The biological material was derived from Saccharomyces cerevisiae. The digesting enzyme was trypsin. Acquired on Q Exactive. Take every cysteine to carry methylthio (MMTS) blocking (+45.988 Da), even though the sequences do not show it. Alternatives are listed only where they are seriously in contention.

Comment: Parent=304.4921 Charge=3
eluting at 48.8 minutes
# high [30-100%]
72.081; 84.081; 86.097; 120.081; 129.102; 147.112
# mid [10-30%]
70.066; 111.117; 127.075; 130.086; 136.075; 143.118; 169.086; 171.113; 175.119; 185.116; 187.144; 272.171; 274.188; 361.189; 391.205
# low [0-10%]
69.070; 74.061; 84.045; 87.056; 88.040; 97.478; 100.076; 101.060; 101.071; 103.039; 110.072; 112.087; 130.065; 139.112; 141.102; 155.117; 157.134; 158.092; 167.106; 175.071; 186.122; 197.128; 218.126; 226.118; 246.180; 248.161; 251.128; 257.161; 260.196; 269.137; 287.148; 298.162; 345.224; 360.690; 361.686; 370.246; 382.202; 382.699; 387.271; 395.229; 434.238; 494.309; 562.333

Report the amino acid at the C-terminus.
Lysine, written K.

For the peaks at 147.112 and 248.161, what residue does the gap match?
The observed gap, 101.049, agrees with the residue mass of threonine (T), 101.048.

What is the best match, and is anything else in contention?
FSDKWTK (98%)

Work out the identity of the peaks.
147.112 [y1] | 74.061 [y1^2] | 248.161 [y2] | 434.238 [y3] | 562.333 [y4] | 382.699 [y6^2] | 129.102 [y1-H2O] | 130.086 [y1-NH3] | 84.081 [imm(K-NH3)] | 88.040 [imm(D)] | 120.081 [imm(F)]

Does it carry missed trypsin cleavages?
The missed-cleavage count is 1, with no cut after K4.